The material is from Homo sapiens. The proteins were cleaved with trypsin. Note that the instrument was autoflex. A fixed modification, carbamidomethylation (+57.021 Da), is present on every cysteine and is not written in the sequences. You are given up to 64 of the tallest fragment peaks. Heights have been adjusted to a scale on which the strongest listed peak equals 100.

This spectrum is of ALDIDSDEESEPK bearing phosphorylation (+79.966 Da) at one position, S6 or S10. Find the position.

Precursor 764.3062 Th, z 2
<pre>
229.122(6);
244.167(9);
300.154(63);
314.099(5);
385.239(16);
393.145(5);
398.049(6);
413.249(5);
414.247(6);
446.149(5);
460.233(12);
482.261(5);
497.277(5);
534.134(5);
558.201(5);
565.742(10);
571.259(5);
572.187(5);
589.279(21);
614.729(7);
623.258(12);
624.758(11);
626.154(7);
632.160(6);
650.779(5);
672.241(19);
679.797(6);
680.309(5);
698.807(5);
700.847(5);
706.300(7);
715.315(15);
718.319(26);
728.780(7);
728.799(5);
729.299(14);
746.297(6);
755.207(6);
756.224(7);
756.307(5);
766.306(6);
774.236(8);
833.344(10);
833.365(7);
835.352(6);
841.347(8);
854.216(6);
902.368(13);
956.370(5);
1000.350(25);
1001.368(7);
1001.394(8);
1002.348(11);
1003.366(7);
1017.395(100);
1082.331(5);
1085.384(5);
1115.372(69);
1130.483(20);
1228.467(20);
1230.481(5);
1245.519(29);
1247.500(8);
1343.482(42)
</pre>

S6 accounts for y4 at 460.233, y5 at 589.279 and y6 at 718.319, which S10 cannot do. The site is S6, that is, ALDIDS(+79.97)DEESEPK.

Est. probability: 99%
Peak labels: 244.167 (y2), 300.154 (b3), 460.233 (y4), 558.201 (y9(2+)), 565.742 (y10-98(2+)), 589.279 (y5), 614.729 (y10(2+)), 623.258 (y11-98(2+)), 672.241 (y11(2+)), 679.797 (y12-98(2+)), 715.315 (parent-98(2+)), 718.319 (y6), 728.799 (y12(2+)), 833.344 (y7), 841.347 (b8-98), 902.368 (y8-98), 1000.350 (y8), 1017.395 (y9-98), 1115.372 (y9), 1130.483 (y10-98), 1228.467 (y10), 1245.519 (y11-98), 1343.482 (y11)